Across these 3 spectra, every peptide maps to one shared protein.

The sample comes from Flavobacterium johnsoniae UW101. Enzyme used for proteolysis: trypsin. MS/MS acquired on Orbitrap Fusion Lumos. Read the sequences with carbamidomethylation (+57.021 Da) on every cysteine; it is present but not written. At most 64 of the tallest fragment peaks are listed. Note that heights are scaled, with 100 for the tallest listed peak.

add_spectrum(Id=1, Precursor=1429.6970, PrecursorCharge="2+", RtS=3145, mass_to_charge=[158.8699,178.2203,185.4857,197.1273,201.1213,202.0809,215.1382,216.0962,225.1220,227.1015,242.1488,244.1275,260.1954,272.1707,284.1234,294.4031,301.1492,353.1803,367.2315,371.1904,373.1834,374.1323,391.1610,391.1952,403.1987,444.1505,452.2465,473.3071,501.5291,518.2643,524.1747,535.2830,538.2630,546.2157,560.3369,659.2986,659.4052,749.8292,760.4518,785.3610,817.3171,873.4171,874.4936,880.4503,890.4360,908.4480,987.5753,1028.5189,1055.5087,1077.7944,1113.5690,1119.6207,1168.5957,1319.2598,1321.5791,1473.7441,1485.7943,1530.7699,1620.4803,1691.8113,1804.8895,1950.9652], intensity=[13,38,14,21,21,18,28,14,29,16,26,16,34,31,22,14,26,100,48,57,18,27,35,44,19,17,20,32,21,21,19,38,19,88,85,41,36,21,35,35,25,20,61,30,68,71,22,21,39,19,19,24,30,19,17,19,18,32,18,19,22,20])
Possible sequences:
#1 ELQFDKFFLCGPEEMINTVSNVLK, probability 99%
Annotation: internal TV 201.1213, internal SN 202.0809, a2 215.1382, internal NT 216.0962, b2-H2O 225.1220, internal PE 227.1015, internal LQ 242.1488, internal DK 244.1275, y2 260.1954, internal GPE 284.1234, internal VSN 301.1492, b3-H2O 353.1803, b3 371.1904, internal QFD 391.1610, internal FDK 391.1952, internal CGPE 444.1505, y4 473.3071, b4 518.2643, internal FDKF 538.2630, y5 560.3369, y6 659.4052, y7 760.4518, y8 874.4936, a7 880.4503, b7-H2O 890.4360, b7 908.4480, y9 987.5753, b8 1055.5087, y19++ 1113.5690, b9 1168.5957, y13 1473.7441, y14 1530.7699, y17 1950.9652

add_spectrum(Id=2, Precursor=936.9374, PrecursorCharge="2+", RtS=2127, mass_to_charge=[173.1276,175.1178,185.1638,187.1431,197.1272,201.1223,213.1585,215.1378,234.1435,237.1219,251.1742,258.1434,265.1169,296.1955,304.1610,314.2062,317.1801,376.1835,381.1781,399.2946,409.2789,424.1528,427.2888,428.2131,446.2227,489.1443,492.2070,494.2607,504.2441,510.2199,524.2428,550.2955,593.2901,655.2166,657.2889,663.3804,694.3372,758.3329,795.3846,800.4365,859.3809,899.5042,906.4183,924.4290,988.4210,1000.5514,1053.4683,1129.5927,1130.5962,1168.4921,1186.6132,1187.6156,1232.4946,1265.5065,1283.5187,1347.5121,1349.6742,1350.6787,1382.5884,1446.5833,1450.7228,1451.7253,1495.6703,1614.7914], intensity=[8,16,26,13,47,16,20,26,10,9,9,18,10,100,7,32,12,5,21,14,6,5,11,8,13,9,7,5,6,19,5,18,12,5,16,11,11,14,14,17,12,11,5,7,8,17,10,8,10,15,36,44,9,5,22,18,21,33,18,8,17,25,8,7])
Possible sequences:
#1 ITVLVDDEETTFEM(+15.99)SK, probability 99%
Annotation: a2 187.1431, b2-H2O 197.1272, b2 215.1378, y2 234.1435, b3-H2O 296.1955, b3 314.2062, y3-CH4SO 317.1801, y3 381.1781, a4 399.2946, b4-H2O 409.2789, internal FEM(+15.99) 424.1528, b4 427.2888, y4-CH4SO 446.2227, internal DDEE 489.1443, y4-H2O 492.2070, y4 510.2199, y5-CH4SO 593.2901, y5 657.2889, y6-CH4SO 694.3372, y6 758.3329, y7-CH4SO 795.3846, y7 859.3809, y8-CH4SO 924.4290, y8 988.4210, y9-CH4SO 1053.4683, y10-CH4SO 1168.4921, y10 1232.4946, y11-CH4SO 1283.5187, y11 1347.5121, y12-CH4SO 1382.5884, y12 1446.5833, y13-CH4SO 1495.6703
Probably co-isolated: SGIYTYGETVHIFVER (2+), giving y1 175.1178, b3 258.1434, y2 304.1610, y4 550.2955, y5 663.3804, y6 800.4365, y7 899.5042, y8 1000.5514, y9 1129.5927, y10 1186.6132, y11 1349.6742, y12 1450.7228

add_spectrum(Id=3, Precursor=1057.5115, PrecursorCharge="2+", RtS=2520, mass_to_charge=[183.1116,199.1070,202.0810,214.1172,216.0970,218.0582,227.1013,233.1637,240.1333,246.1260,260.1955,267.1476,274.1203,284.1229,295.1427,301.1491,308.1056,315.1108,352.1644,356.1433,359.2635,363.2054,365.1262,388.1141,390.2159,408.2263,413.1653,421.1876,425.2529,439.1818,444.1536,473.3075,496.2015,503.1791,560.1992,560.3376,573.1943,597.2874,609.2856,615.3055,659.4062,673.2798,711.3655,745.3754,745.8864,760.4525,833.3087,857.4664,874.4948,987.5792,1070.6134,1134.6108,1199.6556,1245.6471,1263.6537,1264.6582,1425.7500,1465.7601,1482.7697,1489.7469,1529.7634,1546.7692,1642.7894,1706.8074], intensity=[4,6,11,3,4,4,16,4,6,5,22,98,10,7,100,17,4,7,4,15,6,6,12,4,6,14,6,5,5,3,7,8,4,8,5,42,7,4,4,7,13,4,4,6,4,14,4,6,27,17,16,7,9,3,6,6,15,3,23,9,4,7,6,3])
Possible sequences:
#1 FFLCGPEEM(+15.99)INTVSNVLK, probability 99%
Annotation: internal PE-CO 199.1070, internal SN 202.0810, internal NV 214.1172, internal NT 216.0970, internal CG 218.0582, internal PE 227.1013, internal LC-CO 246.1260, y2 260.1955, a2 267.1476, internal LC 274.1203, internal GPE 284.1229, b2 295.1427, internal VSN 301.1491, internal CGP 315.1108, internal PEE 356.1433, y3 359.2635, b3-H2O 390.2159, b3 408.2263, internal GPEE 413.1653, internal FLC 421.1876, internal CGPE 444.1536, y4 473.3075, internal PEEM(+15.99) 503.1791, y5 560.3376, y6 659.4062, y13++ 745.3754, y7 760.4525, y8-NH3 857.4664, y8 874.4948, y9 987.5792, y10-CH4SO 1070.6134, y10 1134.6108, y11-CH4SO 1199.6556, y11-H2O 1245.6471, y11 1263.6537, y11 isotope 1264.6582, y13-CH4SO 1425.7500, y14-CH4SO 1482.7697, y13 1489.7469, y14 1546.7692, y15 1706.8074

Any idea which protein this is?
Ferredoxin (Fjoh_1048, A5FL38).

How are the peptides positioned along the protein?
ELQFDKFFLCGPEEMINTVSNVLK (206-229), FFLCGPEEMINTVSNVLK (212-229), ITVLVDDEETTFEMSK (262-277).

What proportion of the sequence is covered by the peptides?
40 of 350 amino acid residues (11%).